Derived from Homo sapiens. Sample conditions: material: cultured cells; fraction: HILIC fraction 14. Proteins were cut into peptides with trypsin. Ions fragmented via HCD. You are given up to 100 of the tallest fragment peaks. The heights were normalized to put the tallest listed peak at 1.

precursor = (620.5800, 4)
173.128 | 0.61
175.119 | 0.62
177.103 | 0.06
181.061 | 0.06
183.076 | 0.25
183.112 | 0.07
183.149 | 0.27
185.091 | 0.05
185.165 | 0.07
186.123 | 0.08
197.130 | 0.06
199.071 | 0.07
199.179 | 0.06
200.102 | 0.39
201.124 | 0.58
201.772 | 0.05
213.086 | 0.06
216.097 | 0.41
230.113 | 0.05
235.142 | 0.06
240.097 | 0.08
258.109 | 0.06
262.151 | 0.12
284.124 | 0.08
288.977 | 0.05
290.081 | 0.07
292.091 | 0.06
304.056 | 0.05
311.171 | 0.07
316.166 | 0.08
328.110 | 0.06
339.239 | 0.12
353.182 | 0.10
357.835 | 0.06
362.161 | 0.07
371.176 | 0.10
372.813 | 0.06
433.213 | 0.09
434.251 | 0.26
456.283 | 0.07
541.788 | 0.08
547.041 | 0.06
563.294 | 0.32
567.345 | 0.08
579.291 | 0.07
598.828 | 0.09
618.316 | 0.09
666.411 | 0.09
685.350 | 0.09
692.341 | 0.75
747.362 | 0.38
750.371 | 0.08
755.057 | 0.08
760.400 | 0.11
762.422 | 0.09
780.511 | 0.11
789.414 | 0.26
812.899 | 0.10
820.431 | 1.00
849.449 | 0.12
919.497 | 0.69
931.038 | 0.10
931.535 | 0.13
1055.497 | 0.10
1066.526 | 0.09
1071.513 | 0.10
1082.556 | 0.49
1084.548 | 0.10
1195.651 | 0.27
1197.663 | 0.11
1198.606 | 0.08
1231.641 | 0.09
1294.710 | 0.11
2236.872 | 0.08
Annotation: [(175.119, "y1"), (434.251, "y3"), (563.294, "y4"), (692.341, "y5"), (820.431, "y6"), (919.497, "y7"), (1082.556, "y8"), (541.788, "y8^2"), (1195.651, "y9"), (1294.710, "y10"), (931.038, "y15^2"), (760.400, "y18^3"), (789.414, "y19^3"), (201.124, "b2"), (183.112, "b2-H2O"), (173.128, "a2"), (290.081, "internal-EC(cam)"), (339.239, "internal-PIK"), (371.176, "internal-C(cam)PI"), (456.283, "internal-KEVV"), (931.535, "y15^2 M+1")]
Possible identities:
1) LSQ(deam)EC(cam)PIKEVVLYVKEEMKR, possible, 50%
2) LSQEC(cam)PIKEVVLYVKEEMKR with an M+1 precursor, possible, 45%
The extra dalton could be deamidation or an isotope peak.
Protein: eIF5-mimic protein 1 (BZW2, Q9Y6E2)
Protein positions: 266-285
Organism: Homo sapiens
Measured neutral mass: 2478.291 Da